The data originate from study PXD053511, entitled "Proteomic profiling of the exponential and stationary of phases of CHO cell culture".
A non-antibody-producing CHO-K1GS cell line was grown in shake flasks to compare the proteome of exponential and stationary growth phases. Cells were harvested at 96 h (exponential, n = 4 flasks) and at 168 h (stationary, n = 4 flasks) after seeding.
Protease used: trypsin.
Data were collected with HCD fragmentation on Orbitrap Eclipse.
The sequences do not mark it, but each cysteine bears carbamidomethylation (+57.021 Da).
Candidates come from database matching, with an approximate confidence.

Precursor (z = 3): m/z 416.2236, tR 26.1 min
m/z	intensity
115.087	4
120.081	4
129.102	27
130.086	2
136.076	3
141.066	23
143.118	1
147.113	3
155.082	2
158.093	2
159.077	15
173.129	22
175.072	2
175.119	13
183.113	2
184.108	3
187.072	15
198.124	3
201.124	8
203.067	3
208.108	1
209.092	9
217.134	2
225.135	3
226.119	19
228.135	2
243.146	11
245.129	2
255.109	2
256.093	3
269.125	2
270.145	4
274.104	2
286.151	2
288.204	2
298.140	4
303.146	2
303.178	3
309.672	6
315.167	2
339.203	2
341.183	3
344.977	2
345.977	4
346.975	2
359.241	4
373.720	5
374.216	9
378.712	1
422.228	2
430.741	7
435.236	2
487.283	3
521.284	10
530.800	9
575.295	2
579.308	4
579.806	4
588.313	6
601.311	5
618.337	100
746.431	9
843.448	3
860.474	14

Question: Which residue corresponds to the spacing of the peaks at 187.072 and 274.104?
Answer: It works out to 87.032, which fits serine (S) (residue mass 87.032).

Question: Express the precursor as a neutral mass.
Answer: A neutral mass of 1245.649 Da follows from (m/z − 1.00728) × 3.

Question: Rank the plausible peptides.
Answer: ADSLNKPFAQR
ID confidence: very high
Alternatives: none in contention

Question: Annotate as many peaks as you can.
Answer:
Imm-F: 120.081
y1-NH3: 158.093
a2: 159.077
int. SL-CO: 173.129
int. DS-CO: 175.072
y1: 175.119
int. SL-H2O: 183.113
b2: 187.072
int. SL: 201.124
int. DS: 203.067
int. PF-CO: 217.134
int. LN: 228.135
int. NK: 243.146
int. PF: 245.129
b3-H2O: 256.093
b3: 274.104
y2-NH3: 286.151
y2: 303.178
y5++: 309.672
b6++: 315.167
y6++: 373.720
y3: 374.216
y7-NH3++: 422.228
y7++: 430.741
y8++: 487.283
y4: 521.284
y9++: 530.800
y10-H2O++: 579.308
y10-H2O++ isotope: 579.806
y10++: 588.313
y5-NH3: 601.311
y5: 618.337
y6: 746.431
y7-NH3: 843.448
y7: 860.474

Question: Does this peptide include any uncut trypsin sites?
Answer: Missed sites: 0.

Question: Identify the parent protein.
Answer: Sphingomyelin phosphodiesterase 4 (Smpd4, A0A8C2QLT4), residues 59 to 69; number of other genes with the same peptide: 1.

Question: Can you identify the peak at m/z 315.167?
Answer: At m/z 315.167: b6++, corresponding to the first 6 residues (ADSLNK), charge 2+.